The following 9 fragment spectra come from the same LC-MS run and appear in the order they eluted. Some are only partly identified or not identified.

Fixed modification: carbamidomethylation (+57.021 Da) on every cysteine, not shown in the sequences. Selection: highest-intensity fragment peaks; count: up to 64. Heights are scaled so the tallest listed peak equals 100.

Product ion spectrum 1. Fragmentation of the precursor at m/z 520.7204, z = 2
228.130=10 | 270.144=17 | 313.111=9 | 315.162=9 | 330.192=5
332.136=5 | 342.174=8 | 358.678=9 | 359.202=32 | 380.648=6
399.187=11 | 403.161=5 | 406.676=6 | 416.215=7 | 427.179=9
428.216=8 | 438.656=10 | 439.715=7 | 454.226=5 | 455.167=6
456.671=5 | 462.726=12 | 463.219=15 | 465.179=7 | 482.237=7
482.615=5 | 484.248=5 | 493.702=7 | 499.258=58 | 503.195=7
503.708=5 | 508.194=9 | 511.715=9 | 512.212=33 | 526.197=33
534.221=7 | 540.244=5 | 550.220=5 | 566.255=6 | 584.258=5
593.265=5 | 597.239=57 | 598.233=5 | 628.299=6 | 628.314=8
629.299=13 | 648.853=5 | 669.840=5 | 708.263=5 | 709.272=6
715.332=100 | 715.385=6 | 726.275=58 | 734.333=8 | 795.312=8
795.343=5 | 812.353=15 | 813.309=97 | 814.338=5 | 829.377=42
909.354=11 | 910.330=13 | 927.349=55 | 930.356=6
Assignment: LNSEAS[Phospho]PSR 98%
Peak labels:
- 228.130: b2
- 315.162: b3
- 342.174: y3-17
- 359.202: y3
- 427.179: b4-17
- 428.216: y4-98
- 455.167: y8-18^2+
- 499.258: y5-98
- 508.194: y4-18
- 511.715: precursor-18^2+
- 512.212: precursor-17^2+
- 526.197: y4
- 584.258: b6-98
- 597.239: y5
- 628.299: y6-98
- 708.263: y6-18
- 715.332: y7-98
- 726.275: y6
- 813.309: y7
- 829.377: y8-98
- 910.330: y8-17
- 927.349: y8

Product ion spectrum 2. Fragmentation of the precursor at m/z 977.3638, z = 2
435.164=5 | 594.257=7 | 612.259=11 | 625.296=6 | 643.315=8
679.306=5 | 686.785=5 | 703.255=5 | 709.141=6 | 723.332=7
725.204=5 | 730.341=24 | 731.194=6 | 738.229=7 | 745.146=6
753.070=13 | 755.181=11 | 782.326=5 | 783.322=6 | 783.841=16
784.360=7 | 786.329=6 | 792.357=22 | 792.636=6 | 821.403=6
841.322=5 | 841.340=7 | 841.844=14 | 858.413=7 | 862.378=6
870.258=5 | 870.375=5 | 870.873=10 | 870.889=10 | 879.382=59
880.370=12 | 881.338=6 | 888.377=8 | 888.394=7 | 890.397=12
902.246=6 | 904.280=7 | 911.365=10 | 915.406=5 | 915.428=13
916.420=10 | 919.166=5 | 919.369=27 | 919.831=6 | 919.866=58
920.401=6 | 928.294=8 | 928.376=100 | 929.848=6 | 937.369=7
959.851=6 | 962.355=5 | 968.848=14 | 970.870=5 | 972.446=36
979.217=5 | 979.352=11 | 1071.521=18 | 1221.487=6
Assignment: SSS[Phospho]S[Phospho]TGSEVGGQSTGSNHK 25% or S[Phospho]SSS[Phospho]TGSEVGGQSTGSNHK 15% or S[Phospho]SS[Phospho]STGSEVGGQSTGSNHK 10% or S[Phospho]S[Phospho]SSTGSEVGGQSTGSNHK 10%
These differ only in where the modification sits.
Peak labels (best match):
- 625.296: y6-18
- 643.315: y6
- 723.332: y15^2+
- 730.341: y7
- 841.340: y17-98^2+
- 841.844: y17-98^2+ 13C
- 858.413: y8
- 881.338: y17-18^2+
- 915.428: y9
- 928.376: precursor-98^2+
- 968.848: precursor-17^2+
- 972.446: y10
- 1071.521: y11

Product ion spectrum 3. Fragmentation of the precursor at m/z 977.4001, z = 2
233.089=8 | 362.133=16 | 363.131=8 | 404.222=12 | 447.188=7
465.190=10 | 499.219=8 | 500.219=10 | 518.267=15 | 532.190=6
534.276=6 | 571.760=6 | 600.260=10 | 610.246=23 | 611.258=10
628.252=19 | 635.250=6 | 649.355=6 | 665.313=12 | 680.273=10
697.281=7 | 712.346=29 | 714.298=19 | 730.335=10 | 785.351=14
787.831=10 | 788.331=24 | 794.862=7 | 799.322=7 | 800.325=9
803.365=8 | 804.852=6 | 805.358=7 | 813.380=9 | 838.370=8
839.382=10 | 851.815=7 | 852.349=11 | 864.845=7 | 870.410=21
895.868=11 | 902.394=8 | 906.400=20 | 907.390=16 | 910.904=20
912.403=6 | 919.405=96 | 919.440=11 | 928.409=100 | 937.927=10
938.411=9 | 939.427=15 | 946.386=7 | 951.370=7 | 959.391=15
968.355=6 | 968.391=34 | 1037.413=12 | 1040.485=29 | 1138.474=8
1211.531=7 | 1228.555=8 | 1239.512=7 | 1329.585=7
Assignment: YSEFTSTTS[Phospho]GTGHNQTR 98%
Peak labels:
- 233.089: b2-18
- 362.133: b3-18
- 404.222: y3
- 518.267: y4
- 600.260: a5
- 610.246: b5-18
- 611.258: y11-18^2+
- 628.252: b5
- 665.313: y13-98^2+
- 697.281: b6-18
- 712.346: y6
- 714.298: y13^2+
- 787.831: y14^2+
- 803.365: y15-98^2+
- 813.380: y7
- 852.349: y15^2+
- 870.410: y8
- 895.868: y16^2+
- 928.409: precursor-98^2+
- 939.427: y9-98
- 968.391: precursor-18^2+
- 1037.413: y9
- 1040.485: y10-98
- 1138.474: y10
- 1228.555: y12-98
- 1239.512: y11

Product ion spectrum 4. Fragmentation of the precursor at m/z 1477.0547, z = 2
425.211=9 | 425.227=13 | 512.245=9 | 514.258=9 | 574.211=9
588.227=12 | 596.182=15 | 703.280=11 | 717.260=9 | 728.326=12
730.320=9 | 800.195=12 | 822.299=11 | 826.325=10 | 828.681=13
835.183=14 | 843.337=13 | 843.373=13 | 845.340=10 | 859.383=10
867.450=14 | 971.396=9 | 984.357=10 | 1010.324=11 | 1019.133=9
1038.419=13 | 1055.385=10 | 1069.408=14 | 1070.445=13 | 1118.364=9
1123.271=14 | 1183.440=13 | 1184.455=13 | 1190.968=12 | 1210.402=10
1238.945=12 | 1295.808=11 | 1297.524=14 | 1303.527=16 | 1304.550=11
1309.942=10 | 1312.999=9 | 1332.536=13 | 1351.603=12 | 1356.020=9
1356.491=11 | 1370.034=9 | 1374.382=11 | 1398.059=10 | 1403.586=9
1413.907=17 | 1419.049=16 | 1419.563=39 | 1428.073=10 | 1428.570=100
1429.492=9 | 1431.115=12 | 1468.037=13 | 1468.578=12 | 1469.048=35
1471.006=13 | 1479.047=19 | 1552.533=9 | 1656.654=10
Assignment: DQSEQETS[Phospho]DADQHVTSNASDSESSYR 55% or DQSEQET[Phospho]SDADQHVTSNASDSESSYR 15% or DQSEQETSDADQHVTSNAS[Phospho]DSESSYR 10%
These differ only in where the modification sits.
Peak labels (best match):
- 425.211: y3
- 512.245: y4
- 588.227: b5
- 717.260: b6
- 728.326: y6
- 826.325: y7-17
- 843.337: y7
- 1183.440: y21^2+
- 1184.455: y11-18
- 1238.945: y22-17^2+
- 1303.527: y12
- 1419.563: y25^2+
- 1428.073: precursor-98^2+
- 1468.037: precursor-18^2+
- 1468.578: precursor-17^2+

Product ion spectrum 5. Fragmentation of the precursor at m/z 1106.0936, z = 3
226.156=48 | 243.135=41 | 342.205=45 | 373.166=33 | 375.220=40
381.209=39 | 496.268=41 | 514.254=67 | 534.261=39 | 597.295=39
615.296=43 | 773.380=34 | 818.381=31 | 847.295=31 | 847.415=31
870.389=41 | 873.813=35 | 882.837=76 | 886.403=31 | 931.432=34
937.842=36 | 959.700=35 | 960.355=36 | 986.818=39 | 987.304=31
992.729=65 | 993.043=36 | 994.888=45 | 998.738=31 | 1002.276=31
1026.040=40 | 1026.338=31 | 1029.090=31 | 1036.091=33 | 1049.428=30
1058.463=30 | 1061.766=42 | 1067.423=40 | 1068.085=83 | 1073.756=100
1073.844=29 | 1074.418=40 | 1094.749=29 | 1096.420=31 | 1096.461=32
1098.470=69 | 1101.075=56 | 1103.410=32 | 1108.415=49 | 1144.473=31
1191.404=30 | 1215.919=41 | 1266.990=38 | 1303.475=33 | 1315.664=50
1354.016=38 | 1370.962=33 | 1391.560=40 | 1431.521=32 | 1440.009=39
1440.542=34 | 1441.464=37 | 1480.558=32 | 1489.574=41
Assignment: ELVGDTGSQEGDHEPS[Phospho]GS[Phospho]ETEEDTSSSPHR 35% or ELVGDTGSQEGDHEPS[Phospho]GSET[Phospho]EEDTSSSPHR 20% or ELVGDTGSQEGDHEPSGS[Phospho]ET[Phospho]EEDTSSSPHR 20%
These differ only in where the modification sits.
Peak labels (best match):
- 243.135: b2
- 342.205: b3
- 381.209: b4-18
- 496.268: y4
- 514.254: b5
- 597.295: b6-18
- 615.296: b6
- 870.389: b9-17
- 882.837: y16-98^2+
- 886.403: y8
- 1144.473: y10
- 1215.919: b22^2+

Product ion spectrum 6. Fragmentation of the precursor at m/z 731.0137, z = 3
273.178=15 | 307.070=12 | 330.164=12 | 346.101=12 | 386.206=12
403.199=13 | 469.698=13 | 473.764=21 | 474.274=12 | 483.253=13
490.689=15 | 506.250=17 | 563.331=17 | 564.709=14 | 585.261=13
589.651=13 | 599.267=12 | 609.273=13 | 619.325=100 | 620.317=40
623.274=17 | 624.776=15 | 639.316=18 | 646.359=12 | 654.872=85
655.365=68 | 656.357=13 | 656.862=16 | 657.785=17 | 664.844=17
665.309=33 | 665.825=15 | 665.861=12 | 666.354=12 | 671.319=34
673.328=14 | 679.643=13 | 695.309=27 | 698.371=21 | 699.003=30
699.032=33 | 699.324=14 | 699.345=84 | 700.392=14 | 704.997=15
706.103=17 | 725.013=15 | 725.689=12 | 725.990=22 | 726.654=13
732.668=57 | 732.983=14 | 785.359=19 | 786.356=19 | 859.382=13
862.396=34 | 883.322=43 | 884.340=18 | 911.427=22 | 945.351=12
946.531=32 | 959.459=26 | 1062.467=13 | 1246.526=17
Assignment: AHGSEPPSVPGLPDQSS[Phospho]PVPR 50% or AHGSEPPSVPGLPDQS[Phospho]SPVPR 10%
These differ only in where the modification sits.
Peak labels (best match):
- 665.309: y12^2+
- 665.861: y13-98^2+
- 671.319: b14^2+
- 725.013: precursor-18^3+
- 862.396: b9
- 911.427: b19-98^2+
- 959.459: b10
- 1062.467: y9

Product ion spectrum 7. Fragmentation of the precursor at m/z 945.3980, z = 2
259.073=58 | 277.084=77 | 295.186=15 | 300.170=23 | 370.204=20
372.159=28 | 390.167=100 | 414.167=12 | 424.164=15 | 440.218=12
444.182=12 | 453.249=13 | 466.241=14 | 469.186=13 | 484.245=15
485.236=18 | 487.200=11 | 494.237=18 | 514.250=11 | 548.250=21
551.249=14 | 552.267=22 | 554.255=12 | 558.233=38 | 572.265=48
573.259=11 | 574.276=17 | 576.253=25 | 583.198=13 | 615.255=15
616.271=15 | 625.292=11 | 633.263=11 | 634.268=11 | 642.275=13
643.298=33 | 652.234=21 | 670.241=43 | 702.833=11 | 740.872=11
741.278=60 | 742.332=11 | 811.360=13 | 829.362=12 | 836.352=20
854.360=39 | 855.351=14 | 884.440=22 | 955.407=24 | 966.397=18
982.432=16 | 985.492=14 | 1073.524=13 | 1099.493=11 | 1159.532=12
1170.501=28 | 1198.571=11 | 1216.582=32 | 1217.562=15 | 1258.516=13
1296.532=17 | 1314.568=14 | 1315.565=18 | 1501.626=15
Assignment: EM[Oxidation]LWGSSTQLASDGS[Phospho]PK 99%
Peak labels:
- 259.073: b2-18
- 277.084: b2
- 300.170: int LW
- 370.204: y4-98
- 372.159: b3-18
- 390.167: b3
- 485.236: y5-98
- 548.250: a4
- 558.233: b4-18
- 572.265: y6-98
- 576.253: b4
- 615.255: b5-18
- 633.263: b5
- 643.298: y7-98
- 652.234: y6-18
- 670.241: y6
- 741.278: y7
- 836.352: y8-18
- 854.360: y8
- 884.440: y9-98
- 982.432: y9
- 985.492: y10-98
- 1170.501: y11
- 1216.582: y13-98
- 1296.532: y13-18
- 1314.568: y13
- 1315.565: y13 13C

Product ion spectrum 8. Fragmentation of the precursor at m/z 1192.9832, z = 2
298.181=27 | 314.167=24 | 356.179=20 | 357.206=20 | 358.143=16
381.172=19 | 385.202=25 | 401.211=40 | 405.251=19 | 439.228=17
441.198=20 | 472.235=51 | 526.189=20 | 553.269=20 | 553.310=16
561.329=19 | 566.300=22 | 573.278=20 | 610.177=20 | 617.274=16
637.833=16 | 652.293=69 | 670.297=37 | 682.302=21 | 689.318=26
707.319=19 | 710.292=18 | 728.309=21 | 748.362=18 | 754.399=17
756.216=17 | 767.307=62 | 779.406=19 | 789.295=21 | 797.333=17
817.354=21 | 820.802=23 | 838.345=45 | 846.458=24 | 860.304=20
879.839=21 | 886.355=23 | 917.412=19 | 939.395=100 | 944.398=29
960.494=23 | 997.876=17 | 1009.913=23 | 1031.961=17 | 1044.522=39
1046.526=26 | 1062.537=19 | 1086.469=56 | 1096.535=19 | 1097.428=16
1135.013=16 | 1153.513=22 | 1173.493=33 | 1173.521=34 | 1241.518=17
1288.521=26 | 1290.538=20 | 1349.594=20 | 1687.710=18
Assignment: SALEAESES[Phospho]LDSFTADSDSTSR 75% or SALEAES[Phospho]ESLDSFTADSDSTSR 15%
These differ only in where the modification sits.
Peak labels (best match):
- 314.167: int ALE
- 401.211: b4
- 472.235: b5
- 652.293: y6
- 670.297: b7-18
- 767.307: y7
- 817.354: b8
- 838.345: y8
- 939.395: y9
- 1086.469: y10
- 1097.428: b10
- 1173.493: y11
- 1288.521: y12

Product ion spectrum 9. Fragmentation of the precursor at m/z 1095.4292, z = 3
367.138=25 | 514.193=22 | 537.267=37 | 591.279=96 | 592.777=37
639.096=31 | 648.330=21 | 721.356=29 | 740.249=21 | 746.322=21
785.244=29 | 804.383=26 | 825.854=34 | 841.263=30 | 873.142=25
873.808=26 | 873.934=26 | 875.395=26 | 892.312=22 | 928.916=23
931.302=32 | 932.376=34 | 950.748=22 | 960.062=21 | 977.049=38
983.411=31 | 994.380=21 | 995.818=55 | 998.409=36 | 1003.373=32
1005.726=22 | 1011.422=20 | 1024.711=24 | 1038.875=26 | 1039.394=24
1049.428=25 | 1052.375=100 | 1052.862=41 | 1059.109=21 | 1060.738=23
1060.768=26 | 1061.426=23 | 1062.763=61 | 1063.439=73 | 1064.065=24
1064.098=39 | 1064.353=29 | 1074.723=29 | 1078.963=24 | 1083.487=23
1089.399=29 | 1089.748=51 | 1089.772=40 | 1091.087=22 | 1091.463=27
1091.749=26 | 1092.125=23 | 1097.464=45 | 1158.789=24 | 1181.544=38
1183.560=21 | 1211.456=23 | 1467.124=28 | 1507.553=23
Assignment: VLS[Phospho]GNCNHQEGTS[Phospho]SDDELPSAEM[Oxidation]IDFQK 15% or VLS[Phospho]GNCNHQEGTSS[Phospho]DDELPSAEM[Oxidation]IDFQK 15% or VLSGNCNHQEGTS[Phospho]S[Phospho]DDELPSAEM[Oxidation]IDFQK 10% or VLS[Phospho]GNCNHQEGT[Phospho]SSDDELPSAEM[Oxidation]IDFQK 5%
These differ only in where the modification sits.
Peak labels (best match):
- 537.267: y4
- 591.279: y10^2+
- 873.808: b15^2+
- 931.302: b16^2+
- 995.818: b17^2+
- 1003.373: b18-98^2+
- 1024.711: y26^3+
- 1052.375: b18^2+
- 1062.763: precursor-98^3+
- 1089.748: precursor-17^3+
- 1181.544: y10

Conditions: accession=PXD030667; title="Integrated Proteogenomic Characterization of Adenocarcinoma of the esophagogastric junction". Organism of origin: Homo sapiens. Proteolytic enzyme: trypsin. What were the spectra measured on? autoflex.